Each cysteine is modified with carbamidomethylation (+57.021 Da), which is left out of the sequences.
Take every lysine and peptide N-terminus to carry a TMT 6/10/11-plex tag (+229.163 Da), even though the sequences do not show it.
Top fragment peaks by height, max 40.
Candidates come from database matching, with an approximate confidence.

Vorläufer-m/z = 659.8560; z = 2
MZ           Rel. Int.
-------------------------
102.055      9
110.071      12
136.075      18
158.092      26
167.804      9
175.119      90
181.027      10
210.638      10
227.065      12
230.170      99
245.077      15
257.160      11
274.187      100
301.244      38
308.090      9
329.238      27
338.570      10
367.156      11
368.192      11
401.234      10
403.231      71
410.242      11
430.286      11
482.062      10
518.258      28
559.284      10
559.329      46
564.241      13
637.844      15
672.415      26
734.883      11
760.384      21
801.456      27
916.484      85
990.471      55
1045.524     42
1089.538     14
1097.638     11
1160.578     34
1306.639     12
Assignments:
* 175.119 = y1
* 274.187 = y2
* 403.231 = y3
* 518.258 = y4
* 760.384 = y6
* 990.471 = y8
* 329.238 = b1
* 430.286 = b2
* 559.329 = b3
* 672.415 = b4
* 801.456 = b5
* 916.484 = b6
* 1045.524 = b7
* 158.092 = y1-NH3
* 257.160 = y2-NH3
* 301.244 = a1
* 227.065 = internal ED-H2O
* 245.077 = internal ED
* 102.055 = immonium E
* 230.170 = tag ion
Sequence: VTELEDEVR (0.99)
Monoisotopic mass: 1317.6979 Da
Cleavages seen: 8 of 8
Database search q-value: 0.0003
Protein: WD repeat-containing protein 18 (WDR18, Q9BV38)
Position in protein: 402-410
Measured neutral mass: 1317.697 Da

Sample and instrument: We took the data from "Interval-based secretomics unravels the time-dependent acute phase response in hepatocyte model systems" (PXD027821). The sample under study is from Homo sapiens. Experimental condition: material: secretome (cell culture supernatant). Proteolytic enzyme: trypsin. The measurements were made on Q Exactive.